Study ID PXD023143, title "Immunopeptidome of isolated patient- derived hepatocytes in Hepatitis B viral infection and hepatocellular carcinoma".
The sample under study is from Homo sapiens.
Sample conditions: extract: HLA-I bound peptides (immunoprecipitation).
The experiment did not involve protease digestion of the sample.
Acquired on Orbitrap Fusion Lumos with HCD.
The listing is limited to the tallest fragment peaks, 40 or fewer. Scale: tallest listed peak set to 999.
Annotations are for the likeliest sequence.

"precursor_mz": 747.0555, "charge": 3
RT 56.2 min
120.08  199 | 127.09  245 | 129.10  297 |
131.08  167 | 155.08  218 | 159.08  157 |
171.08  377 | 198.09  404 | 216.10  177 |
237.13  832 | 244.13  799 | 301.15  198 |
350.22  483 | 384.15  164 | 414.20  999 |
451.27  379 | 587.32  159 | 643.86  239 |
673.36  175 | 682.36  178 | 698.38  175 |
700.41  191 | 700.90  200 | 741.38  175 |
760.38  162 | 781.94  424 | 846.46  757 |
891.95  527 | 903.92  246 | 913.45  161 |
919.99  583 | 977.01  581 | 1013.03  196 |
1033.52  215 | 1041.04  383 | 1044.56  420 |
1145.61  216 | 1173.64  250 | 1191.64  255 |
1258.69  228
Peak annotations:
120.08,F immonium
131.08,a2
159.08,b2
198.09,b3-H2O
216.10,b3
384.15,b5-NH3
587.32,y11++
643.86,y12++
700.41,y13++
700.90,y13++ iso1
741.38,precursor-NH3+++
781.94,y14++
846.46,y15++
919.99,y16++
977.01,y17++
1041.04,y19++
1173.64,y11
Candidates, best first:
1. ASGANFEYIIAEKRGKNNTVG	90%
Modified residues: none
Protein: Enoyl-CoA hydratase, mitochondrial (ECHS1, P30084)
Residues the ladder does not order: A1-S2, A11-G21
Another precursor seems to contribute: VHLTPEEKSAVTAL, charge 2, m/z 747.91; its peaks: b2 237.13, b3 350.22, b4 451.27, y10 1044.56, y11 1145.61, b11 1191.64, y12 1258.69